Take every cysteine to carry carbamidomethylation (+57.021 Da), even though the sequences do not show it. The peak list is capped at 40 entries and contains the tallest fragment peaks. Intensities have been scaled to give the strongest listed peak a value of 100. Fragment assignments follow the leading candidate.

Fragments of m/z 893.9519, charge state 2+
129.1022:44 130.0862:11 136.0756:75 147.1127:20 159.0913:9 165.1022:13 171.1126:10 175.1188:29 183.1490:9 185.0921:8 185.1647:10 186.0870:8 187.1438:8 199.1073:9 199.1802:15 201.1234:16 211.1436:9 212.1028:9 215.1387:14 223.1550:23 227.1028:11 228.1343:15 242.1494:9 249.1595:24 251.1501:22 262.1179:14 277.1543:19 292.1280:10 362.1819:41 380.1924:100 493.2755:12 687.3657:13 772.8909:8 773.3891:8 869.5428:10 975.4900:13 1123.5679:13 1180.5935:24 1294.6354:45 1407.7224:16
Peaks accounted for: y1 +R (175.1188) | y9 (1123.5679) | y10 +G (1180.5935) | y11 +N (1294.6354) | y12 +I (1407.7224) | y13 2+ +H (772.8909) | b3 +ELH (380.1924) | b4 +I (493.2755) | b3-H2O (362.1819) | a2 (215.1387) | y13 2+ isotope (773.3891)
ID: ELHINGPFNIQFMAR
ID confidence: 90%
Molecular formula: C81H123N23O21S
Calculated monoisotopic mass: 1785.8985 Da
Share of listed intensity explained: 40%
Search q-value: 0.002

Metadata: The enzyme used for digestion was trypsin. Fragmentation: HCD; instrument: Q Exactive.